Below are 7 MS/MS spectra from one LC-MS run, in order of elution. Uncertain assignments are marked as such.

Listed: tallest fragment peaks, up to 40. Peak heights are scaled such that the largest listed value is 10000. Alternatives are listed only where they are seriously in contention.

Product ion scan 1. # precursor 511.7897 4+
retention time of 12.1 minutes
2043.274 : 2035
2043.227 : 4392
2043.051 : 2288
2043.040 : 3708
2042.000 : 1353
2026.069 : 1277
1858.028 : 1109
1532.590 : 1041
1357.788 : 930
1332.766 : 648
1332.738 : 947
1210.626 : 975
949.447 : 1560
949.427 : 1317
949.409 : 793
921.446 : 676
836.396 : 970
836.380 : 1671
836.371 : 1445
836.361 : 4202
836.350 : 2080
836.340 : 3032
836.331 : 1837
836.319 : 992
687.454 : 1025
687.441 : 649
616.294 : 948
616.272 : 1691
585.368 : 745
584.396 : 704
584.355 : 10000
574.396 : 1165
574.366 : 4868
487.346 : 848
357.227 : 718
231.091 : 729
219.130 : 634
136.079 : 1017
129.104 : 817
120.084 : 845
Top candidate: ANPRKFNLDATELSIRKA
Estimated probability: 0.60
Not ruled out: n/a
Neutral mass: 2043.130 Da
Annotation:
357.227 → y3-NH3
574.366 → y5
687.454 → y6
1210.626 → b11-H2O

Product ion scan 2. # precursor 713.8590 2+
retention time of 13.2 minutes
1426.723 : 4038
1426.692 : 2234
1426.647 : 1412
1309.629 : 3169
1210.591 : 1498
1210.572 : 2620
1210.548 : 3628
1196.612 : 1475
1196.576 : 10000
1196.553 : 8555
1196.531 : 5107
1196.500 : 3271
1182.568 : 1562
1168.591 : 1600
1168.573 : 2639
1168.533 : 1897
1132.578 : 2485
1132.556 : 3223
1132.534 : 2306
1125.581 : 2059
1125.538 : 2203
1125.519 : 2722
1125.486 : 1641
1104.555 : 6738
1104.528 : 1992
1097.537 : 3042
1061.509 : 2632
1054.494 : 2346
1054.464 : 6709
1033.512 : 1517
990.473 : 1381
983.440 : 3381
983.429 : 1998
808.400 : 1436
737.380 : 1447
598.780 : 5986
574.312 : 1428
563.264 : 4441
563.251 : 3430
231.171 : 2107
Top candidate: GNRFVYAGSNSGVV
Estimated probability: 0.90
Not ruled out: n/a
Theoretical neutral mass: 1425.7001 Da | Protein match: Semaphorin-4D (SEMA4D, Q92854) | Protein positions: 483-496 | Neutral mass: 1425.703 Da | Stretches of unproven order: G1-V5, G8-G12
Annotation:
574.312 → b5
737.380 → b6
808.400 → b7
1182.568 → a12
1210.548 → b12
1309.629 → b13

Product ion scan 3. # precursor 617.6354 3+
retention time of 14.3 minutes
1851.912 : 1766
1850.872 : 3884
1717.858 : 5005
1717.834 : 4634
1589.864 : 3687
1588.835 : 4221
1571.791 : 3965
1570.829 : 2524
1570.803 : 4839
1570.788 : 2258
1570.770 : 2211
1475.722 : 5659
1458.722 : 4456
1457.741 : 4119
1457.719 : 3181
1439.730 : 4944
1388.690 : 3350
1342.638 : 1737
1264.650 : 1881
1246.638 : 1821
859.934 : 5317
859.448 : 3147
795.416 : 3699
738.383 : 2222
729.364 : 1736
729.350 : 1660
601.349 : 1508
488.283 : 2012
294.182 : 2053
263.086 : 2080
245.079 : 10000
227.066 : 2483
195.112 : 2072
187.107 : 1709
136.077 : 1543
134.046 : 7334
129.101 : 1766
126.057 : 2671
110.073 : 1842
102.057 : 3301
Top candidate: PPPPVIYNGAHTGSSLED
Estimated probability: 0.90
Not ruled out: n/a
Theoretical neutral mass: 1849.8846 Da | Protein match: Complement receptor type 2 (CR2, P20023) | Protein positions: 528-545 | Neutral mass: 1849.884 Da | Stretches of unproven order: P3-V5, I6-S14
Annotation:
110.073 → imm H
134.046 → y1
136.077 → imm Y
195.112 → b2
245.079 → y2-H2O
263.086 → y2
294.182 → int. PPV
488.283 → b5
729.364 → b15-H2O²⁺
859.448 → b17²⁺
1388.690 → b14
1457.719 → b15-H2O
1458.722 → b15-NH3
1475.722 → b15
1570.803 → b16-H2O
1571.791 → b16-NH3
1588.835 → b16
1717.858 → b17

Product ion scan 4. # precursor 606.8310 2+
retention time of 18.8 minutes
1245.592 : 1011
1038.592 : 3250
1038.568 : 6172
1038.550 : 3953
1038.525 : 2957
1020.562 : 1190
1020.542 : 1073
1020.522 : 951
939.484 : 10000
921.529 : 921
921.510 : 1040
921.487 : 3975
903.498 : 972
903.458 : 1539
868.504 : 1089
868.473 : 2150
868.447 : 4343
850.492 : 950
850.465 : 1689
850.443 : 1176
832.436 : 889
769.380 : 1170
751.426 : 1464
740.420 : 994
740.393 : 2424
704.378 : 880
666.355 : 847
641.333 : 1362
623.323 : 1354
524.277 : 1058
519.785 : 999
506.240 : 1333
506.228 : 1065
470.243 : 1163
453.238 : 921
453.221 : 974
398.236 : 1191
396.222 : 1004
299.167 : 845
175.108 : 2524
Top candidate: STGPGAAVVAGAVVG
Estimated probability: 0.90
Not ruled out: n/a
Theoretical neutral mass: 1211.6510 Da | Protein match: Endothelial cell-selective adhesion molecule (ESAM, Q96AP7) | Protein positions: 242-256 | Neutral mass: 1211.647 Da | Stretches of unproven order: S1-V8, A10-G11, V14-G15
Annotation:
175.108 → y2
396.222 → int. PGAAV
623.323 → b8-H2O
641.333 → b8
740.393 → b9
850.443 → b11-H2O
868.447 → b11
921.487 → b12-H2O
939.484 → b12
1020.542 → b13-H2O
1038.550 → b13

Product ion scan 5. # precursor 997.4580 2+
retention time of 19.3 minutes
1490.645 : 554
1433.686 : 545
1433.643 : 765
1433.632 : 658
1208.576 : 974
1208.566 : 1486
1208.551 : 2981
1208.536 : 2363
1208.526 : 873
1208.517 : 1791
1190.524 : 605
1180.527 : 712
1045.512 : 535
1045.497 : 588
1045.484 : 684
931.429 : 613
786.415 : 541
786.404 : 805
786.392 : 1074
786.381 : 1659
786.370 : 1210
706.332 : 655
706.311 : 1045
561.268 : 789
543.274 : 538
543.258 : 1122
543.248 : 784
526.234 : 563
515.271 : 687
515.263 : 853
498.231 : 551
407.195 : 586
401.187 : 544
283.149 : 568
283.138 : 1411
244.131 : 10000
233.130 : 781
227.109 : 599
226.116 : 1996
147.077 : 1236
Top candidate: YPQGPYPQGGYPQGPYPQ
Estimated probability: 0.99
Not ruled out: n/a
Theoretical neutral mass: 1992.9006 Da | Protein match: Protein lifeguard 1 (GRINA, Q7Z429) | Neutral mass: 1992.901 Da | Stretches of unproven order: Y1-P5, P7-Q8, P12-Q13
Annotation:
147.077 → y1
233.130 → a2
244.131 → y2
407.195 → y3
515.263 → a5
526.234 → b5-NH3
543.258 → b5
561.268 → y5
706.311 → b6
786.381 → y7
931.429 → b8
1045.484 → b10
1190.524 → b11-H2O
1208.536 → b11
1433.643 → b13
1490.645 → b14

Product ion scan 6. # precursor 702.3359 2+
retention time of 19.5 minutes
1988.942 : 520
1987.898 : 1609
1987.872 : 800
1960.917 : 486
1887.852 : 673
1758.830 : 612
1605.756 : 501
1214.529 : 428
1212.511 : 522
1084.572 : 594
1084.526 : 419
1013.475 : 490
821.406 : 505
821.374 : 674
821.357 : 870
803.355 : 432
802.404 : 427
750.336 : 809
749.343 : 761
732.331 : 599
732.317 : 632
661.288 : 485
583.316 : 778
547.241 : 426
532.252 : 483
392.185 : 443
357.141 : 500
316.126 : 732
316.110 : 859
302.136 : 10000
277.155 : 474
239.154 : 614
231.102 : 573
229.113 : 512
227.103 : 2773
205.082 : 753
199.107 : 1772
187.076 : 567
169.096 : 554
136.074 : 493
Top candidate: YLDEAASAPAIPEG
Estimated probability: 0.90
Not ruled out: n/a
Theoretical neutral mass: 1402.6616 Da | Protein match: Charged multivesicular body protein 5 (CHMP5, Q9NZZ3) | Protein positions: 182-195 | Neutral mass: 1402.657 Da | Stretches of unproven order: Y1-L2, E4-S7, P9-I11, E13-G14
Annotation:
136.074 → imm Y
187.076 → y2-H2O
199.107 → int. PE-CO
205.082 → y2
227.103 → int. PE
277.155 → b2
302.136 → y3
392.185 → b3
583.316 → y6
732.317 → b7-H2O
750.336 → b7
803.355 → b8-H2O
821.374 → b8
1084.526 → b11-H2O

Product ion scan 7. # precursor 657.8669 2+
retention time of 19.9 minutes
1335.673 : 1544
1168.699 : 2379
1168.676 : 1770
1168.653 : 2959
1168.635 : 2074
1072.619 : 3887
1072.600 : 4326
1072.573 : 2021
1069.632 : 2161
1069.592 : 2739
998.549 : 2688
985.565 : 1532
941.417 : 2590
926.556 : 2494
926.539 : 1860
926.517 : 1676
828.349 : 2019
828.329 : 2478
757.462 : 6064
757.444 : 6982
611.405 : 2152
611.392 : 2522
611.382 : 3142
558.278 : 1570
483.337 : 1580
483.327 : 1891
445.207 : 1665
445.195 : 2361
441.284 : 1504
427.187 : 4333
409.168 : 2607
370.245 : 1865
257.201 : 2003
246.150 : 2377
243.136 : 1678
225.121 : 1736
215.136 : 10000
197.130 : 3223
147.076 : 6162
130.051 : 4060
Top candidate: EISDIGAKIAAVQ
Estimated probability: 0.99
Not ruled out: n/a
Theoretical neutral mass: 1313.7191 Da | Protein match: Cochlin (COCH, O43405) | Protein positions: 398-410 | Neutral mass: 1313.719 Da | Stretches of unproven order: E1-I2, G6-A10
Annotation:
130.051 → y1-NH3
147.076 → y1
215.136 → a2
225.121 → b2-H2O
243.136 → b2
370.245 → int. IGAK
427.187 → b4-H2O
445.195 → b4
558.278 → b5
757.462 → y8
985.565 → y10
998.549 → b10
1069.592 → b11
1072.600 → y11
1168.653 → b12

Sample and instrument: The analysed material came from Homo sapiens. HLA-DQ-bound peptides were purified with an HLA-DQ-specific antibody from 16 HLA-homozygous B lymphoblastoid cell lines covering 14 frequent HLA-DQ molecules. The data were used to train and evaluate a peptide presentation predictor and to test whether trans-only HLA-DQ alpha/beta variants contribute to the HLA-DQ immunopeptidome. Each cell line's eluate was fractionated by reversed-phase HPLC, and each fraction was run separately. Recorded for this sample: run type: fraction series; strain: IHW09090; material: HLA-homozygous B lymphoblastoid cells; medium: RPMI with 15% fetal bovine serum and sodium pyruvate; extract: HLA-DQ-bound peptides (SPVL3 antibody affinity eluate); fraction: RP-HPLC fraction 20. These peptides were analyzed without prior protease digestion. Acquisition instrument: TripleTOF 5600.